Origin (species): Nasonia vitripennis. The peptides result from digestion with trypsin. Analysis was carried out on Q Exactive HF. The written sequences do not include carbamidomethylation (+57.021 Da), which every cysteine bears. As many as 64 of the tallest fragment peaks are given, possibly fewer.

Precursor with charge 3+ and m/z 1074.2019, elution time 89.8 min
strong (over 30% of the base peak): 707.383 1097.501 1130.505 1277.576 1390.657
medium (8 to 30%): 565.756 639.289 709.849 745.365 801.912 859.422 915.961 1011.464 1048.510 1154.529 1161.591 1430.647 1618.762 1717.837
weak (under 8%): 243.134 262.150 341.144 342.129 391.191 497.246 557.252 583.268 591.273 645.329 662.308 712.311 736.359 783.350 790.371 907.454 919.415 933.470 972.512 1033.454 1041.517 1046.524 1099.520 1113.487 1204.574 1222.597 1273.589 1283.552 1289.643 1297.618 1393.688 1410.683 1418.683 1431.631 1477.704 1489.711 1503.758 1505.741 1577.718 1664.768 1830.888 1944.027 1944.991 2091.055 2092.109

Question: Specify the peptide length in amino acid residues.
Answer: Number of residues: 29.

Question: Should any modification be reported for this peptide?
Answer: Nope.

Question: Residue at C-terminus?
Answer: It is arginine (R).

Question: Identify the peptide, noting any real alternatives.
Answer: RPDGAPLPEDLQEALDIIFPNEQAAEESR (99%)

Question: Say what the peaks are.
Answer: {"262.150": "y2+", "341.144": "PNE internal", "342.129": "PED internal", "391.191": "y3+", "497.246": "b5+", "557.252": "y10-NH3++", "565.756": "y10++", "583.268": "PEDLQ internal", "591.273": "y5+", "639.289": "y11++", "645.329": "b12++", "662.308": "y6+", "707.383": "b7+", "709.849": "b13++", "712.311": "PEDLQE internal", "736.359": "b14-H2O++", "745.365": "b14++", "790.371": "y7+", "801.912": "b15++", "859.422": "b16++", "907.454": "b17-NH3++", "915.961": "b17++", "919.415": "y8+", "933.470": "b9+", "972.512": "b18++", "1033.454": "y9+", "1048.510": "b10+", "1113.487": "y10-NH3+", "1130.505": "y10+", "1161.591": "b11+", "1277.576": "y11+", "1289.643": "b12+", "1390.657": "y12+", "1418.683": "b13+", "1489.711": "b14+", "1503.758": "y13+", "1618.762": "y14+", "1717.837": "b16+", "1944.027": "b18+", "2091.055": "b19+"}

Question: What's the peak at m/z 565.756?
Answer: The signal at m/z 565.756 corresponds to y10++, namely the last 10 residues (PNEQAAEESR), charge 2+.

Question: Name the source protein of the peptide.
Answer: U1-type domain-containing protein (A0A7M7G4I0), residues 1022 to 1050; it is shared, with other genes numbering 1.

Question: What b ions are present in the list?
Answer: b5, b7, b9, b10, b11, b12, b13, b14, b15, b16, b17, b18 and b19.